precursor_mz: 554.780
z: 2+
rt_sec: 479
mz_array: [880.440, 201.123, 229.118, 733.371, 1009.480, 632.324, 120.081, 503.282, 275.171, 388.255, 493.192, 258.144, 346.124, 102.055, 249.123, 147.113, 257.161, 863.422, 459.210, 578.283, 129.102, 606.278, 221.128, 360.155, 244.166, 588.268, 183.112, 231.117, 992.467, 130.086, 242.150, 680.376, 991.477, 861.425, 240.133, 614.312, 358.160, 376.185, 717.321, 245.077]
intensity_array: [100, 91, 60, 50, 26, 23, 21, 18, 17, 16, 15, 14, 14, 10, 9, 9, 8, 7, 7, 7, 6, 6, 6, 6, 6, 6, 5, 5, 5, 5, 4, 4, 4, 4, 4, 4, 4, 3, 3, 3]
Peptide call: VEFTEDLQK
Estimated confidence: high
Mods: none | Calculated mass: 1107.5448 Da | Intensity explained: 93% | Bonds covered: 8 of 8 | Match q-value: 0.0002 | Neutral mass: 1107.545 Da | Stretches of unproven order: none
Fragment matches:
- 102.055: Imm-E
- 120.081: Imm-F
- 129.102: y1-H2O
- 130.086: y1-NH3
- 147.113: y1
- 201.123: a2
- 221.128: internal FT-CO
- 229.118: b2
- 242.150: internal LQ
- 245.077: internal ED
- 249.123: internal FT
- 257.161: y2-H2O
- 258.144: y2-NH3
- 275.171: y2
- 346.124: internal TED
- 358.160: internal EDL
- 376.185: b3
- 388.255: y3
- 459.210: internal TEDL
- 493.192: internal FTED
- 503.282: y4
- 578.283: a5
- 588.268: b5-H2O
- 606.278: b5
- 614.312: y5-H2O
- 632.324: y5
- 733.371: y6
- 863.422: y7-NH3
- 880.440: y7
- 991.477: y8-H2O
- 1009.480: y8

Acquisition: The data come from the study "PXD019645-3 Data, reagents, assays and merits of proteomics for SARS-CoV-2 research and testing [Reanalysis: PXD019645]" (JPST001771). Experimental condition: material: cells. Digestion of the proteins employed trypsin. Recorded on Orbitrap Fusion Lumos.